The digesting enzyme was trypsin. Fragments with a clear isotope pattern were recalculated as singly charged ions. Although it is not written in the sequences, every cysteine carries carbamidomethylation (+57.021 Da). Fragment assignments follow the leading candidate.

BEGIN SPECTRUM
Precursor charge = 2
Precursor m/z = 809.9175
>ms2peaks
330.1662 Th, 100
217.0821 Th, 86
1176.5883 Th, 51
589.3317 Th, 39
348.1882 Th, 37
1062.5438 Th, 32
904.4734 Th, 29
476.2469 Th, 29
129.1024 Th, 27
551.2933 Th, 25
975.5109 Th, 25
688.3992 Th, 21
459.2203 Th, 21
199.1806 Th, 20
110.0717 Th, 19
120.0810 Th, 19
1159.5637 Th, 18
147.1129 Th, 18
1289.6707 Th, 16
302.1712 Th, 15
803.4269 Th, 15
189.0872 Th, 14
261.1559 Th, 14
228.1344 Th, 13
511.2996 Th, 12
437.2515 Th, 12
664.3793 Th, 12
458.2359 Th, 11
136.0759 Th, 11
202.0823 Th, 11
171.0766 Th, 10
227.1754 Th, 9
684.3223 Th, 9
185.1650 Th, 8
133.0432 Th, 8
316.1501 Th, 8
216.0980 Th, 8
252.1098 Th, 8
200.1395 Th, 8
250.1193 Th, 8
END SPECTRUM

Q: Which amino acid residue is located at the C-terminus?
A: K, that is, lysine.

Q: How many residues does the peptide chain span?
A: The peptide has 15 residues.

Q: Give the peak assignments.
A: 147.1129 -> y1 +K | 261.1559 -> y2 +N | 348.1882 -> y3 +S | 476.2469 -> y4 +Q | 589.3317 -> y5 +L | 688.3992 -> y6 +V | 803.4269 -> y7 +D | 904.4734 -> y8 +T | 975.5109 -> y9 +A | 1062.5438 -> y10 +S | 1176.5883 -> y11 +N | 1289.6707 -> y12 +I | 217.0821 -> b2 +TD | 330.1662 -> b3 +I | 129.1024 -> y1-H2O | 458.2359 -> y4-H2O | 459.2203 -> y4-NH3 | 1159.5637 -> y11-NH3 | 189.0872 -> a2 | 302.1712 -> a3 | 199.1806 -> internal II-CO | 200.1395 -> internal IN-CO | 202.0823 -> internal NS | 216.0980 -> internal QS | 227.1754 -> internal II | 228.1344 -> internal IN | 316.1501 -> internal TDV

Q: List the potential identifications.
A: TDIINSATDVLQSNK
Confidence: confident, 99%

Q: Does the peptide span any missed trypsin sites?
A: Count: 0.

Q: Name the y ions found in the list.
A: y1, y2, y3, y4, y5, y6, y7, y8, y9, y10, y11 and y12.